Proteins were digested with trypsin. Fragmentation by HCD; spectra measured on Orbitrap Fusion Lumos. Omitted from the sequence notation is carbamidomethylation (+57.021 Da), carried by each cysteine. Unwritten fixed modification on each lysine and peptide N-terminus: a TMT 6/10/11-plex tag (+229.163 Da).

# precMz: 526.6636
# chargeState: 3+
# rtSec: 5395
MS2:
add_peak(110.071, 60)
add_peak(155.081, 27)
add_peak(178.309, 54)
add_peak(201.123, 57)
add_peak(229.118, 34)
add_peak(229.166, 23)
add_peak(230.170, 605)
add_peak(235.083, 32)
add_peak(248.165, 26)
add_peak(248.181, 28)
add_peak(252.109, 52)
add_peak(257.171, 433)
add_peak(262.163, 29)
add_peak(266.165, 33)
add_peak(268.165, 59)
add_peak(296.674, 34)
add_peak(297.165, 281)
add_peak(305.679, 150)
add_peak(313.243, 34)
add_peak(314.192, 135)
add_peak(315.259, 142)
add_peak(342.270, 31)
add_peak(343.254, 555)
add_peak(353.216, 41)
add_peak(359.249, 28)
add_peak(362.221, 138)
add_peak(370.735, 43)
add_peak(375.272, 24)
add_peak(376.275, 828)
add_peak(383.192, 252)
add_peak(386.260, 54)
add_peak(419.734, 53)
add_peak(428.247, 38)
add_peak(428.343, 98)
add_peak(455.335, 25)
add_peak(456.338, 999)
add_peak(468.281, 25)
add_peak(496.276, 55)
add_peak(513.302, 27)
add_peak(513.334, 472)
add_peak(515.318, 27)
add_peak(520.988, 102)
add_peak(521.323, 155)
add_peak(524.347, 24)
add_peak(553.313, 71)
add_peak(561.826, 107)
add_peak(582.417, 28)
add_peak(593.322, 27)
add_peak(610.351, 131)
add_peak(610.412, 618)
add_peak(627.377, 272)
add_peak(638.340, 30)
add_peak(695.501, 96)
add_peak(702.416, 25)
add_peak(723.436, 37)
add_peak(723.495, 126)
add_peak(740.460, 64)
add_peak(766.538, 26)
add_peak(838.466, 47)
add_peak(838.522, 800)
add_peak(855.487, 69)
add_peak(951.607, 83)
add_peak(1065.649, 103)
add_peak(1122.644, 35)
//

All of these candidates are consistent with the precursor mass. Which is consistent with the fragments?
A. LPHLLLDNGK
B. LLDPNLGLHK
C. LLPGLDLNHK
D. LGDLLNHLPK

C, which is LLPGLDLNHK.

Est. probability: 99%
Fragment annotation:
- imm. H, 110.071
- PG internal, 155.081
- LD-CO internal, 201.123
- LD internal, 229.118
- tag ion, 230.170
- NH internal, 252.109
- y2++, 257.171
- LPG internal, 268.165
- y3-NH3++, 305.679
- y3++, 314.192
- a1, 315.259
- b1, 343.254
- y1-NH3, 359.249
- y4-NH3++, 362.221
- y4++, 370.735
- y1, 376.275
- PGLD internal, 383.192
- y5-NH3++, 419.734
- y5++, 428.247
- a2, 428.343
- b2, 456.338
- PGLDL internal, 496.276
- y7++, 513.302
- y2, 513.334
- precursor-NH3+++, 520.988
- precursor-NH3+++ M+1, 521.323
- y8-NH3++, 553.313
- y8++, 561.826
- a4, 582.417
- y3-NH3, 610.351
- b4, 610.412
- y3, 627.377
- a5, 695.501
- y4-NH3, 723.436
- b5, 723.495
- y4, 740.460
- y5-NH3, 838.466
- b6, 838.522
- y5, 855.487
- b7, 951.607
- b8, 1065.649
- y8, 1122.644